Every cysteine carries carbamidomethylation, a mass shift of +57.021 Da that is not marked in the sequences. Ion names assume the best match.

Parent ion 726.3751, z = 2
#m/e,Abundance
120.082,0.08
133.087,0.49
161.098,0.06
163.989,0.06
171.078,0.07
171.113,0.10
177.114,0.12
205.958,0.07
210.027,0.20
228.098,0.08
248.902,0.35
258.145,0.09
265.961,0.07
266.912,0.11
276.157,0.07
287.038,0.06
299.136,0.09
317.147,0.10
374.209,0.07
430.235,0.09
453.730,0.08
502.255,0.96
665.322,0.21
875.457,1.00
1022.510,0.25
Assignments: 276.157 is y2 +EK | 502.255 is y4 +PE | 665.322 is y5 +Y | 875.457 is y7 +PL | 1022.510 is y8 +F | 171.113 is b2 +LG | 258.145 is b3 +S | 430.235 is b5 +TA | 317.147 is int GSTA | 374.209 is int PLY | 120.082 is imm(F)
Plausible peptides: {"LGSTAFPLYPEEK": "almost certain, 99%"}
PTMs: none; Chemical formula: C68H102N14O21; Matched intensity: 61%; Cleavages seen: 7 of 12; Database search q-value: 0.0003; Precursor neutral mass: 1450.736 Da; Residues the ladder does not order: L1-G2, T4-A5, P7-L8, P10-E11, E12-K13

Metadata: Species listed for the study: Leishmania tarentolae and Trypanosoma cruzi strain CL Brener. Enzymatic digestion was performed using trypsin. Instrument: Q Exactive.